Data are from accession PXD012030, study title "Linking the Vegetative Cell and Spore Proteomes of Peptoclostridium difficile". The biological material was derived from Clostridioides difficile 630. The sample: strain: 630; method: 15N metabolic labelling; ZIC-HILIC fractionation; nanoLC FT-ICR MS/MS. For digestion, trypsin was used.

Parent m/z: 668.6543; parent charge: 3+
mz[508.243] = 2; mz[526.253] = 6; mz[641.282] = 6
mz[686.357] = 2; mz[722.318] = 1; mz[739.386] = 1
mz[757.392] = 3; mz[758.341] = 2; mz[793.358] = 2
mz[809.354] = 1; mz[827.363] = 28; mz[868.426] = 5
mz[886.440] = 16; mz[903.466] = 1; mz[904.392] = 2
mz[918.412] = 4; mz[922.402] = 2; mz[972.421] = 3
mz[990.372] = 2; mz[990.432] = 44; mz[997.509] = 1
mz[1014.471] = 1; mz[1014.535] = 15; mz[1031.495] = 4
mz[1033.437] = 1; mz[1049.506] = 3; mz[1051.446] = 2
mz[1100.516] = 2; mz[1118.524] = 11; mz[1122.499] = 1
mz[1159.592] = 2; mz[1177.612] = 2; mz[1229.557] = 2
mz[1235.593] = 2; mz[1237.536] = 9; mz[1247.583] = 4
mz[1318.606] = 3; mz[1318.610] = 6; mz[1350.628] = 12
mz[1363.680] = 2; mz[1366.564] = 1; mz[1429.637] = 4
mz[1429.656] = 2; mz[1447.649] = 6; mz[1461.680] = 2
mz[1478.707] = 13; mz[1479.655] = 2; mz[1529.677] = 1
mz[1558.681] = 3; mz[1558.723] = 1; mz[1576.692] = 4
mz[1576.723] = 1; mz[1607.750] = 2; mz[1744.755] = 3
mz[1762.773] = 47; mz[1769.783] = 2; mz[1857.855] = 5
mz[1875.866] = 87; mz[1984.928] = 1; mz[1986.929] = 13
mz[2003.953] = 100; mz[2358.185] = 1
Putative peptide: KLWEEAEKYWDEYSK
Probability: 99%
Calculated monoisotopic mass: 2002.9313 Da
Precursor mass error: +4.9 ppm
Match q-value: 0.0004
Source protein: Uncharacterized protein (CD630_15810, Q186D6)
Location: 95-109
Taxon: Clostridioides difficile
Observed mass: 2002.941 Da
Order not fixed by the main ion series: Y13-S14
Peak identities: 526.253: y4 | 641.282: y5 | 827.363: y6 | 990.432: y7 | 1118.524: y8 | 1318.606: y10 | 1447.649: y11 | 1576.692: y12 | 1762.773: y13 | 1875.866: y14 | 686.357: b5 | 757.392: b6 | 886.440: b7 | 1014.535: b8 | 1363.680: b10 | 1478.707: b11 | 1607.750: b12 | 1857.855: b14 | 508.243: y4-H2O | 809.354: y6-H2O | 972.421: y7-H2O | 1100.516: y8-H2O | 1229.557: y9-H2O | 1429.637: y11-H2O | 1558.681: y12-H2O | 1744.755: y13-H2O | 739.386: b6-H2O | 868.426: b7-H2O | 997.509: b8-NH3 | 1159.592: b9-H2O | 1461.680: b11-NH3 | 2003.953: precursor